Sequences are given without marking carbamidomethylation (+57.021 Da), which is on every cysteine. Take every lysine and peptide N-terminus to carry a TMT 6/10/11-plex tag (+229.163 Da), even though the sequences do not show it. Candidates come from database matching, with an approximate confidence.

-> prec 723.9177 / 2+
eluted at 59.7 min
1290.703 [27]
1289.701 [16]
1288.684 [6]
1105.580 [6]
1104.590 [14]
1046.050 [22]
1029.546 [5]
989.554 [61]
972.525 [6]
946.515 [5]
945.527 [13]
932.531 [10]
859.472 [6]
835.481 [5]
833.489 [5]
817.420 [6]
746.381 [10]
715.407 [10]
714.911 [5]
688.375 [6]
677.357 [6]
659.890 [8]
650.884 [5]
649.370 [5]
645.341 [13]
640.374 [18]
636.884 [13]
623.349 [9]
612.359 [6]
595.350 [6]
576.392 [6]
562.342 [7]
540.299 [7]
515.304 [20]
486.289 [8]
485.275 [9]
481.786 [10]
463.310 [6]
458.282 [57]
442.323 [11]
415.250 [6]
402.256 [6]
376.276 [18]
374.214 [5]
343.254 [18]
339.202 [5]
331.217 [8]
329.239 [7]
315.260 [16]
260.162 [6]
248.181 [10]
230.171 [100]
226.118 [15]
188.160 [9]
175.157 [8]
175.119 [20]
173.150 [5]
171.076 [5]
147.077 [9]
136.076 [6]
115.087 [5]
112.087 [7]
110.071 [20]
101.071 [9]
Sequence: IDGPPPRPQLQ
Confidence: firm, 99%
Runners-up: none in contention
PTMs: only the fixed ones
Formula: C62[13C]4H108N17[15N]O18
Precursor error: +1.0 ppm
Cleavages seen: 7 of 10
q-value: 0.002
Peptide ends: one end was not made by the enzyme
Stretches of unproven order: P5-R7, P8-Q9
Ion assignments:
1290.703 [27] ?
1289.701 [16] ?
1288.684 [6] ?
1105.580 [6] ?
1104.590 [14] y10
1046.050 [22] ?
1029.546 [5] ?
989.554 [61] y9
972.525 [6] y9-NH3
946.515 [5] ?
945.527 [13] b7-NH3
932.531 [10] y8
859.472 [6] ?
835.481 [5] y7
833.489 [5] ?
817.420 [6] ?
746.381 [10] ?
715.407 [10] p-NH3²⁺
714.911 [5] p-H2O²⁺
688.375 [6] ?
677.357 [6] ?
659.890 [8] ?
650.884 [5] b10²⁺
649.370 [5] ?
645.341 [13] ?
640.374 [18] ?
636.884 [13] ?
623.349 [9] ?
612.359 [6] b4
595.350 [6] ?
576.392 [6] ?
562.342 [7] ?
540.299 [7] ?
515.304 [20] b3
486.289 [8] ?
485.275 [9] y4
481.786 [10] b7²⁺
463.310 [6] ?
458.282 [57] b2
442.323 [11] ?
415.250 [6] ?
402.256 [6] ?
376.276 [18] ?
374.214 [5] ?
343.254 [18] b1
339.202 [5] PQL internal
331.217 [8] ?
329.239 [7] ?
315.260 [16] a1
260.162 [6] y2
248.181 [10] ?
230.171 [100] tag ion
226.118 [15] ?
188.160 [9] ?
175.157 [8] ?
175.119 [20] ?
173.150 [5] ?
171.076 [5] ?
147.077 [9] y1
136.076 [6] ?
115.087 [5] ?
112.087 [7] immonium R-NH3
110.071 [20] ?
101.071 [9] immonium Q

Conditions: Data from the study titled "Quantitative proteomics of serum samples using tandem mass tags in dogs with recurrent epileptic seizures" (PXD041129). Sample: Canis lupus. Conditions of this sample: material: serum. The protease used was trypsin. The experiment used Q Exactive as its mass spectrometer.